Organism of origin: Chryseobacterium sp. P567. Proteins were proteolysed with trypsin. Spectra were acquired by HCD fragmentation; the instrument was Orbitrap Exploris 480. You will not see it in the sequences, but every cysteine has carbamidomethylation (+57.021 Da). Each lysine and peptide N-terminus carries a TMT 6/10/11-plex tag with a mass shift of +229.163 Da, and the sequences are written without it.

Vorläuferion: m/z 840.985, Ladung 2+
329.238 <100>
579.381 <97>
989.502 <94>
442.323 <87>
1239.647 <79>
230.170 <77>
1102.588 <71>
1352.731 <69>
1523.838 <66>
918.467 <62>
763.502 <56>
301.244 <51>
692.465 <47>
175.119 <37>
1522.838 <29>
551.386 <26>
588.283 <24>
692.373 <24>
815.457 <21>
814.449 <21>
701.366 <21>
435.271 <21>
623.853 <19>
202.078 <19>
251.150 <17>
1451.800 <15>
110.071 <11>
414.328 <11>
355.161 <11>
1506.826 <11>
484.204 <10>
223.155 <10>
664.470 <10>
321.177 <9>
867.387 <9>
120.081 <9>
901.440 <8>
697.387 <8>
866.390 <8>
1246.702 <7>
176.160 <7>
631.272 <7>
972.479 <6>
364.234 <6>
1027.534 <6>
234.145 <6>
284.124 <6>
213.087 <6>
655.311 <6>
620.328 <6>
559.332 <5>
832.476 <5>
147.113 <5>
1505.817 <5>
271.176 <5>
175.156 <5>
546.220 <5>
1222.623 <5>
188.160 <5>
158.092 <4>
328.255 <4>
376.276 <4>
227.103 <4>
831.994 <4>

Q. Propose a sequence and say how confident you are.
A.
1) VLHIAPEQEFLR	firm

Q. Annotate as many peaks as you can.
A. 329.238 -> b1; 579.381 -> b3; 989.502 -> y8; 442.323 -> b2; 1239.647 -> y10; 230.170 -> tag ion; 1102.588 -> y9; 1352.731 -> y11; 918.467 -> y7; 763.502 -> b5; 301.244 -> a1; 692.465 -> b4; 175.119 -> y1; 551.386 -> a3; 692.373 -> y5; 435.271 -> y3; 623.853 -> b9++; 251.150 -> internal-LH; 110.071 -> imm(H); 414.328 -> a2; 355.161 -> internal-PEQ; 484.204 -> internal-PEQE; 223.155 -> internal-LH-CO; 664.470 -> a4; 120.081 -> imm(F); 901.440 -> y7-NH3; 697.387 -> b10++; 1246.702 -> b9; 631.272 -> internal-PEQEF; 972.479 -> y8-NH3; 364.234 -> internal-LHI; 620.328 -> y10++; 559.332 -> b8++; 832.476 -> parent-NH3++; 271.176 -> y2-NH3; 1222.623 -> y10-NH3; 158.092 -> y1-NH3; 227.103 -> internal-PE

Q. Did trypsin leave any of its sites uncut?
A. No, none.

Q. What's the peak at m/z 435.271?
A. m/z 435.271, ion y3, the last 3 residues (FLR), charge 1+.

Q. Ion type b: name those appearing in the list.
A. b1, b2, b3, b4, b5, b8, b9 and b10.

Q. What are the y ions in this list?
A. y1, y3, y5, y7, y8, y9, y10 and y11.